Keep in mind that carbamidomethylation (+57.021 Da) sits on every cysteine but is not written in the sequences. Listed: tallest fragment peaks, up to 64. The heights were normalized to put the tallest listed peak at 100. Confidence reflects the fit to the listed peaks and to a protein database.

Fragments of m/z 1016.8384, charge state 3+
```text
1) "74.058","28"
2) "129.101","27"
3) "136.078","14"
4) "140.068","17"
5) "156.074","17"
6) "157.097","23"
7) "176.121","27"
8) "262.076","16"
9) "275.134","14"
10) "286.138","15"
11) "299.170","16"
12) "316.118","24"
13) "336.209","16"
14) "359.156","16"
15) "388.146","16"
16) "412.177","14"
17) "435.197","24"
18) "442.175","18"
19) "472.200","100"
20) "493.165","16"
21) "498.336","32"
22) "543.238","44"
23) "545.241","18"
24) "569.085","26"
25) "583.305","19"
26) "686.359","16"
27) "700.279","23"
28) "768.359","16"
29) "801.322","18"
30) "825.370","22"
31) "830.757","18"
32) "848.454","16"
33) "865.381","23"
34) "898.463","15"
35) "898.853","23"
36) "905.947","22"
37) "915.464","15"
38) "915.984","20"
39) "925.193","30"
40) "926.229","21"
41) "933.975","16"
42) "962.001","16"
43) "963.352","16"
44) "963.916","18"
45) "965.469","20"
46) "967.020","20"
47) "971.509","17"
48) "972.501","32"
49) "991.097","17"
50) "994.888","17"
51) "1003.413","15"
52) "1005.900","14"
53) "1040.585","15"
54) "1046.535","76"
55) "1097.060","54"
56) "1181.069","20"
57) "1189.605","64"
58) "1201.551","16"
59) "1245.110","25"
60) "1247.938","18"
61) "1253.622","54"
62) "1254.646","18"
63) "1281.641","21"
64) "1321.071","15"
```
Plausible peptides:
  [+43.0058]-IEDAAQGQTPEETLDAFESHPAVAPLIR, tentative
Interpreted peaks:
74.058: immonium T
129.101: a1
157.097: b1
286.138: b2
472.200: b4
498.336: y4
543.238: b5
1046.535: y19 2+
1097.060: y20 2+
1181.069: y22-NH3 2+
1189.605: y22 2+
1245.110: y23-NH3 2+
1253.622: y23 2+

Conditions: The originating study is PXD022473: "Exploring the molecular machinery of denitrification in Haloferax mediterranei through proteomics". In terms of species, the sample is from Haloferax mediterranei ATCC 33500. Conditions of this sample: strain: R-4 (ATCC 33500); material: membrane fraction (detergent micelles); genotype: wild type; treatment: anaerobic with 50 mM nitrate (denitrifying); time: 6 days anaerobic incubation; medium: 20% salt water with 0.5% yeast extract; extract: Triton X-100 solubilised membrane proteins; method: reversed-phase peptide LC, positive ESI QTOF, Auto MS/MS. Proteins were cut into peptides with trypsin. Precursor fragmentation: CID.